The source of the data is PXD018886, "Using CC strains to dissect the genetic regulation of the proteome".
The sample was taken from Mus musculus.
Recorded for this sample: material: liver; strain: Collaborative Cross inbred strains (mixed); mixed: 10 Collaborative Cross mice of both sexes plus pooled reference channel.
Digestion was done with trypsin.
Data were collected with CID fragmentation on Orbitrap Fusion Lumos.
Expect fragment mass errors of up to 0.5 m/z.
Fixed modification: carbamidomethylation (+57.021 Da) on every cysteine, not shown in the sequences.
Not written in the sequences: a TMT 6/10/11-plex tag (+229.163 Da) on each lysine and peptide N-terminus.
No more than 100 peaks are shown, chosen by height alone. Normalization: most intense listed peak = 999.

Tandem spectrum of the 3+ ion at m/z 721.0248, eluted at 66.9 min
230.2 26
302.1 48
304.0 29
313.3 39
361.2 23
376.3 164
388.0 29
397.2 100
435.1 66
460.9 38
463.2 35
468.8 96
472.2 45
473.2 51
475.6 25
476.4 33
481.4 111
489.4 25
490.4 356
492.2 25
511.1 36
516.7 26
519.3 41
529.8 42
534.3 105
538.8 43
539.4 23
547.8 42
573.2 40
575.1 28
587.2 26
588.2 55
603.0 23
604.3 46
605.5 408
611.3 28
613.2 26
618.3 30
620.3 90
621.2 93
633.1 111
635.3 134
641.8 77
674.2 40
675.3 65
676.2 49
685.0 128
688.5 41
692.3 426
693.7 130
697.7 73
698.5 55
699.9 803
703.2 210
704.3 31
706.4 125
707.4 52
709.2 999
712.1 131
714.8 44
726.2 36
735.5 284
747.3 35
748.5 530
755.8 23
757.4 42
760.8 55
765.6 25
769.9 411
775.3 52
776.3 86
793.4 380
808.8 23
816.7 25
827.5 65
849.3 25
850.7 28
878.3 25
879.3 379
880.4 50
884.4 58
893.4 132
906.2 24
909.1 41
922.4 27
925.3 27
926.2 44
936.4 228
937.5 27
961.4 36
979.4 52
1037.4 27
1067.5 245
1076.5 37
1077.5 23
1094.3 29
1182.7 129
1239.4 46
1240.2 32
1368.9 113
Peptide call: EYLIMGMDGETSDNK
Estimated probability: 99%
Mods: only the fixed ones | Neutral mass: 2160.053 Da | Stretches of unproven order: E1-L3, D13-N14
What each peak is:
376.3  y(1)
605.5  y(3)
692.3  y(4)
793.4  y(5)
397.2  y(5)^2+
922.4  y(6)
979.4  y(7)
547.8  y(8)^2+
641.8  y(10)^2+
635.3  b(3)
748.5  b(4)
879.3  b(5)
936.4  b(6)
468.8  b(6)^2+
1067.5  b(7)
534.3  b(7)^2+
1182.7  b(8)
620.3  b(9)^2+
685.0  b(10)^2+
735.5  b(11)^2+
776.3  y(5)-NH3
481.4  y(7)-H2O^2+
633.1  y(10)-H2O^2+
769.9  b(12)-H2O^2+
490.4  y(2) or y(7)^2+
880.4  b(5) isotope
937.5  b(6) isotope